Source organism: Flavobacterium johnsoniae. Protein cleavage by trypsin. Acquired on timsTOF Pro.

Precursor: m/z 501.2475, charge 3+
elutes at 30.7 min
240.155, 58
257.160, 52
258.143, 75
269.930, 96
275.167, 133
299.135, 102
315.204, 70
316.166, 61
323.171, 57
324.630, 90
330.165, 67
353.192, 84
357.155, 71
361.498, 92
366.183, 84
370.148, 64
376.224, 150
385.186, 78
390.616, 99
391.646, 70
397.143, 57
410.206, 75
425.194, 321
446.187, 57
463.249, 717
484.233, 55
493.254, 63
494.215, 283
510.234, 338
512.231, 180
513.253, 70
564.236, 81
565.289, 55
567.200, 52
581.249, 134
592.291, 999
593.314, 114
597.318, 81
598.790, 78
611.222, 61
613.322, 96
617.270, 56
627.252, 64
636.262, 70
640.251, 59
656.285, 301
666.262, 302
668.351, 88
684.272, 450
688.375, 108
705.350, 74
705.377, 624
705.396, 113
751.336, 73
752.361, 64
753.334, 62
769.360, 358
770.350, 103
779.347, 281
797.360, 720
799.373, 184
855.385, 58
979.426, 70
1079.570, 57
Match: TWHSN[Deamidated]GIIESTQK (0.99)
Molecular formula: C65H100N18O23
Precursor mass error: -0.1 ppm
Matched intensity: 61%
Backbone bonds with an ion: 9 of 12
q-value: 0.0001
Organism: Flavobacterium johnsoniae
Residues the ladder does not order: T1-H3, Q12-K13
Peak assignments: 257.16: y2-18, 258.14: y2-17, 275.17: y2, 330.17: int. IES, 353.19: y6^2, 376.22: y3, 397.14: int. HSN[Deamidated]G, 425.19: b3, 446.19: int. ESTQ, 463.25: y4, 484.23: a4, 494.22: b4-18, 512.23: b4, 592.29: y5, 598.79: y11-18^2, 627.25: b5, 666.26: b6-18, 684.27: b6, 705.38: y6, 769.36: a7, 779.35: b7-18, 797.36: b7